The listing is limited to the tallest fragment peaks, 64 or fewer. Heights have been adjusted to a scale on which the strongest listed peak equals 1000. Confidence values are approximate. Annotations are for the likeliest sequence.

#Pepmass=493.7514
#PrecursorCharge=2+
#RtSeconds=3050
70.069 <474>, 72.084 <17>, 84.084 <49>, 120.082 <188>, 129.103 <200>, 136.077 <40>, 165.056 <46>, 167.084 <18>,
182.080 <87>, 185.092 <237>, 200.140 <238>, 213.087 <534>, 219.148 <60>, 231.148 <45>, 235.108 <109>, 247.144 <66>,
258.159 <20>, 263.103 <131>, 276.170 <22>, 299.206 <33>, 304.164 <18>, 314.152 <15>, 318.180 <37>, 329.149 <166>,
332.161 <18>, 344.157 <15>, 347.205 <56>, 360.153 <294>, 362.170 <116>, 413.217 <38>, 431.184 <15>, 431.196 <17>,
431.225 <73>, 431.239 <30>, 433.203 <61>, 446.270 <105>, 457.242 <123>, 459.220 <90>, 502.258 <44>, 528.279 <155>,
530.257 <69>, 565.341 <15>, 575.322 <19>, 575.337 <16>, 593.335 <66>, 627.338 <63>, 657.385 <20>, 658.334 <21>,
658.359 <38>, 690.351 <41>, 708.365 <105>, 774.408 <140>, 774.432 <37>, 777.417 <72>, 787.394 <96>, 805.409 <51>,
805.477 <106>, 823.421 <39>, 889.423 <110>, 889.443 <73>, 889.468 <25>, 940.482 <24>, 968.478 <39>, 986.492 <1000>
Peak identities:
182.080: y1 +Y
329.149: y2 +F
457.242: y3 +K
528.279: y4 +A
627.338: y5 +V
774.408: y6 +F
889.443: y7 +D
213.087: b2 +PD
360.153: b3 +F
459.220: b4 +V
530.257: b5 +A
658.359: b6 +K
805.409: b7 +F
787.394: b7-H2O
185.092: a2
332.161: a3
431.225: a4
986.492: precursor
299.206: internal VAK
318.180: internal FVA
347.205: internal AKF
362.170: internal DFV
433.203: internal DFVA
446.270: internal FVAK
120.082: imm. F
136.077: imm. Y
Peptide call: PDFVAKFY
Estimated confidence: confident
Mods: none; Intensity explained: 62%; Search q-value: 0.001; Protein match: Uncharacterized protein C14orf119 (C14orf119, Q9NWQ9); Location: 123-130; Taxon: Homo sapiens

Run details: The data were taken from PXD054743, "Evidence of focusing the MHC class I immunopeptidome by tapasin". Taxonomy: Homo sapiens. Sample details: strain: LCL 721.220; material: B-lymphoblast cell line; genotype: HLA-B*44:02 with tapasin; extract: MHC class I immunoaffinity purified peptides, acid eluted; fraction: 3. Protease digestion: not performed. Measured on TripleTOF 5600.